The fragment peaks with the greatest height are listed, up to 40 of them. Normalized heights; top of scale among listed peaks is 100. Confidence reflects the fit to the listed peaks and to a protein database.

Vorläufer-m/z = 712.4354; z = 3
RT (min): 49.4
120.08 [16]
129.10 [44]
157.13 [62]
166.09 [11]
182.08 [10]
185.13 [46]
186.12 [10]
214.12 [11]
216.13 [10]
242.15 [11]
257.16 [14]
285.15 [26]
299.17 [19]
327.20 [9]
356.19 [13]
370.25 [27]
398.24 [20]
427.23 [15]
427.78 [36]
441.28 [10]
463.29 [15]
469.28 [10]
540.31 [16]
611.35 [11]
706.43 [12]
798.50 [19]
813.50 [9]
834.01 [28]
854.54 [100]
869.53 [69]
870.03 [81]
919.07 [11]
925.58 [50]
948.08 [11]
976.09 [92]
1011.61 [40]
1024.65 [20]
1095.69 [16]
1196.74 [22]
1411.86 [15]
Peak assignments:
| m/z | ion |
|---|---|
| 157.13 | a2+ |
| 185.13 | b2+ |
| 214.12 | int. GGV |
| 216.13 | int. SK |
| 242.15 | b3+ |
| 285.15 | int. AGGV |
| 299.17 | b4+ |
| 327.20 | int. AAAI |
| 370.25 | y6-H2O++ |
| 398.24 | b5+ |
| 427.78 | y7++ |
| 441.28 | a6+ |
| 463.29 | y8++ |
| 469.28 | b6+ |
| 540.31 | b7+ |
| 611.35 | b8+ |
| 706.43 | y13++ |
| 798.50 | y15++ |
| 834.01 | y16++ |
| 854.54 | y7+ |
| 869.53 | y17++ |
| 870.03 | y17++ isotope |
| 919.07 | y18++ |
| 925.58 | y8+ |
| 976.09 | y20++ |
| 1011.61 | y21++ |
| 1024.65 | y9+ |
| 1095.69 | y10+ |
| 1196.74 | y11+ |
| 1411.86 | y13+ |
Candidates, best first:
1. LAGGVAAAISKTAVAPIERVKL - 99%
Molecular formula: C96H171N27O27; Matched intensity: 86%; Bonds covered: 14 of 21; Protein match: ADP/ATP translocase 2 (SLC25A5, P05141); Protein positions: 13-34; Residues whose order the peaks leave open: S10-K11, P16-L22

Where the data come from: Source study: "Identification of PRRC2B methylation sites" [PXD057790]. Biological source: Homo sapiens. The sample: strain: HEK 293T; extract: chymotrypsin digest. The protein sample was treated with chymotrypsin for digestion. Instrument used: Q Exactive. Fragmentation used: HCD.